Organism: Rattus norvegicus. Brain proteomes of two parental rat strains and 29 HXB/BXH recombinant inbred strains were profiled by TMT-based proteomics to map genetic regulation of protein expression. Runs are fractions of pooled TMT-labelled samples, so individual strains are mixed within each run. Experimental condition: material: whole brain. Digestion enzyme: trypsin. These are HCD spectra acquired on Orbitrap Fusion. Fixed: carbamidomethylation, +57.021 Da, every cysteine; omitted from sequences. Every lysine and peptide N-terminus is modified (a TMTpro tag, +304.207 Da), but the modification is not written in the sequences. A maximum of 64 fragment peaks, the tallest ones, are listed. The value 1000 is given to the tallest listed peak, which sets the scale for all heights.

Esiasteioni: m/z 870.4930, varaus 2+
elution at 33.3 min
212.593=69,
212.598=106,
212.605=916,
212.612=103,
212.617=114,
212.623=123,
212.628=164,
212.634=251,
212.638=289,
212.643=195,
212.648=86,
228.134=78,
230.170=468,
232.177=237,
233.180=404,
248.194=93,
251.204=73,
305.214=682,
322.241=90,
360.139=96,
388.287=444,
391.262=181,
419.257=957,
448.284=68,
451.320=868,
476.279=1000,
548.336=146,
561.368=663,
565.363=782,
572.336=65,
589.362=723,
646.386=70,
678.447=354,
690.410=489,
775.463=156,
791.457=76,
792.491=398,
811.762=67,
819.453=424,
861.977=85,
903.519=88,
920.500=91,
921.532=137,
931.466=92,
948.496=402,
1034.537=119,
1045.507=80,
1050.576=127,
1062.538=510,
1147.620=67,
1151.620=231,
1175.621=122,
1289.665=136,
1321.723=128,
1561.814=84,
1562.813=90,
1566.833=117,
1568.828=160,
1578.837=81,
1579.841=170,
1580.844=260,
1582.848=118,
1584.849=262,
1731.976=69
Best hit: NGITEENLNK
How sure: very strong
Molecular formula: C62[13C]14H128N16[15N]4O25
Calculated mass: 1738.9711 Da
Precursor mass error: +0.2 ppm
Bond coverage: 9 of 9
Protein's organism: Rattus norvegicus
Observed mass: 1738.971 Da
Order not fixed by the main ion series: none
Assignments:
- 228.13: int. NL
- 305.21: whole tag
- 360.14: int. TEE
- 391.26: a1
- 419.26: b1
- 448.28: a2
- 451.32: y1
- 476.28: b2
- 548.34: y2-NH3
- 561.37: a3
- 565.36: y2
- 572.34: b3-NH3
- 589.36: b3
- 678.45: y3
- 690.41: b4
- 775.46: y4-NH3
- 791.46: a5
- 792.49: y4
- 819.45: b5
- 861.98: parent-NH3++
- 903.52: y5-H2O
- 920.50: a6
- 921.53: y5
- 931.47: b6-NH3
- 948.50: b6
- 1034.54: a7
- 1045.51: b7-NH3
- 1050.58: y6
- 1062.54: b7
- 1147.62: a8
- 1151.62: y7
- 1175.62: b8
- 1289.67: b9
- 1321.72: y9